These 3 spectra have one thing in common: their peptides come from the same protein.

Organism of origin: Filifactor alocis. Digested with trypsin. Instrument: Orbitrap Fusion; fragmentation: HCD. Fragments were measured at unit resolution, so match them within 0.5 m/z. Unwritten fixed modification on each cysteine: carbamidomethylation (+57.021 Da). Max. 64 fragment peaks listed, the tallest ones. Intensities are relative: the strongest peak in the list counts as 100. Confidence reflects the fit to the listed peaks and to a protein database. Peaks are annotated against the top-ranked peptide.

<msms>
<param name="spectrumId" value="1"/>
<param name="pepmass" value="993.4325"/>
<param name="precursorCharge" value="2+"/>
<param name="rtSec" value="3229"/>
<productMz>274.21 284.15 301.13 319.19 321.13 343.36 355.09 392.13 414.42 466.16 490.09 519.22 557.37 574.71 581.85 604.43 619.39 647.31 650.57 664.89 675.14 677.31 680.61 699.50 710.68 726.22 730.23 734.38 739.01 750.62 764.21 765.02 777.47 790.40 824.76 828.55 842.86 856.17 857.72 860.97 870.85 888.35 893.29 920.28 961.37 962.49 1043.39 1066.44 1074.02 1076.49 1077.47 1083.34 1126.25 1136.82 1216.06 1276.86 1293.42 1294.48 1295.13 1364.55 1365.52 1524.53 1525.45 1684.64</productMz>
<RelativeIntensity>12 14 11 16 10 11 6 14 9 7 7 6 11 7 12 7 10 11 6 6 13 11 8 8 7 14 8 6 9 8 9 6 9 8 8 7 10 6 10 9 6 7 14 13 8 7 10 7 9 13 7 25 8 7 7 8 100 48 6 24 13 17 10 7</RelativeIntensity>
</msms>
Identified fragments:
- a3, 274.21
- b3-H2O, 284.15
- y4, 519.22
- y11^2+, 647.31
- b6-H2O, 675.14
- y6, 677.31
- b7, 790.40
- y14^2+, 842.86
- y8, 920.28
- b9, 1066.44
- y9, 1083.34
- y11, 1293.42
- y11 isotope, 1294.48
- y12, 1364.55
- y12 isotope, 1365.52
- y13, 1524.53
- y13 isotope, 1525.45
- y14, 1684.64
Rank 1: TSLCCAPIYENGTDEQK
Estimated confidence: 99%

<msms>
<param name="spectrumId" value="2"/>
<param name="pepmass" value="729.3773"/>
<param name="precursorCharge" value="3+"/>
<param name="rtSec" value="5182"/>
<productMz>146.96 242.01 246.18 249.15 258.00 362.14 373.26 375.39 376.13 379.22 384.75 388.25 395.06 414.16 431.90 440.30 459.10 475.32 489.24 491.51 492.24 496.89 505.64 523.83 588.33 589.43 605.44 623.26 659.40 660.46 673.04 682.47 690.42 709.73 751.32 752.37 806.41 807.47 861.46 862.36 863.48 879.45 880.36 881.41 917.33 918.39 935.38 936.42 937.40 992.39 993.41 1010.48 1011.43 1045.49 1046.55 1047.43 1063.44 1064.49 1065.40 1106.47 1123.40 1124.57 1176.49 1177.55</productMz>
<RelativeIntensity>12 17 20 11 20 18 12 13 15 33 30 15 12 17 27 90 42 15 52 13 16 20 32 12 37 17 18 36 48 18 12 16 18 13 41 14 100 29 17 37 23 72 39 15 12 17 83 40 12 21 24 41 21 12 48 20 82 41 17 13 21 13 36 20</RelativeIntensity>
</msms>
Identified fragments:
- y1, 146.96
- y2, 246.18
- b2-NH3, 249.15
- b3-NH3, 362.14
- b6^2+, 376.13
- b3, 379.22
- b7^2+, 440.30
- b4-NH3, 475.32
- y4, 489.24
- b4, 492.24
- b8^2+, 505.64
- y5, 588.33
- y5 isotope, 589.43
- b5, 623.26
- y6, 659.40
- y6 isotope, 660.46
- b6, 751.32
- b6 isotope, 752.37
- y7, 806.41
- y7 isotope, 807.47
- b7-H2O, 861.46
- b7-NH3, 862.36
- b7-NH3 isotope, 863.48
- b7, 879.45
- b7 isotope, 880.36
- y8-NH3, 918.39
- y8, 935.38
- y8 isotope, 936.42
- b8-H2O, 992.39
- b8-NH3, 993.41
- b8, 1010.48
- b8 isotope, 1011.43
- y9-H2O, 1045.49
- y9, 1063.44
- y9 isotope, 1064.49
- b9, 1123.40
- b9 isotope, 1124.57
- y10, 1176.49
- y10 isotope, 1177.55
Rank 1: QHILMQQMLQEFAVNEVK
Estimated confidence: 99%

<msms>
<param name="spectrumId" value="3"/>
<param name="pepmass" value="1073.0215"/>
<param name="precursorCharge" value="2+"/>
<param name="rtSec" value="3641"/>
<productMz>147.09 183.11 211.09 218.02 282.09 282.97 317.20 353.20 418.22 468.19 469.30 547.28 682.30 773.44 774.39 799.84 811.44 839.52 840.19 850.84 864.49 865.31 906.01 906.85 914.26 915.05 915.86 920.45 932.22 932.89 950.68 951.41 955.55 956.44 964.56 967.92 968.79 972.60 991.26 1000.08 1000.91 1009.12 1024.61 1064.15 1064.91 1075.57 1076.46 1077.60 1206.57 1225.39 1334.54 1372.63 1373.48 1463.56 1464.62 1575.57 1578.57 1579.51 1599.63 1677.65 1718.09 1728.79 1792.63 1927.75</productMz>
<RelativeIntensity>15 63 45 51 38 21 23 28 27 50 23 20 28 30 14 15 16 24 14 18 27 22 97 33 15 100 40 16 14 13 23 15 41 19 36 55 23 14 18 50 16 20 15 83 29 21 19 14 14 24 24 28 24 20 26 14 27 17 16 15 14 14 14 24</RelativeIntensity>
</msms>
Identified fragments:
- y1, 147.09
- a2, 183.11
- b2, 211.09
- y2, 218.02
- b3, 282.09
- y3, 317.20
- b4, 353.20
- y4, 418.22
- b5, 468.19
- y5, 547.28
- b7, 682.30
- y7, 773.44
- y7 isotope, 774.39
- b14^2+, 799.84
- b8, 811.44
- y14^2+, 839.52
- b15^2+, 864.49
- b16^2+, 915.05
- y8, 920.45
- y16^2+, 932.89
- b17^2+, 964.56
- y17^2+, 967.92
- b18^2+, 1000.08
- y18^2+, 1024.61
- parent-H2O^2+, 1064.15
- b11, 1225.39
- y11, 1334.54
- b12, 1372.63
- b12 isotope, 1373.48
- y12, 1463.56
- y13, 1578.57
- y13 isotope, 1579.51
- y14, 1677.65
- y15, 1792.63
- b17, 1927.75
Rank 1: PLAADVDEEERFPEETVAK
Estimated confidence: 99%

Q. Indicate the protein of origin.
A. Acyl-CoA dehydrogenase, C-terminal domain protein (HMPREF0389_00744, D6GPX1).

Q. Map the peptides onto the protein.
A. QHILMQQMLQEFAVNEVK (8-25), PLAADVDEEERFPEETVAK (26-44), TSLCCAPIYENGTDEQK (91-107).

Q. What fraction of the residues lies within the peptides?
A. Coverage: 54 of 379 residues, 14%.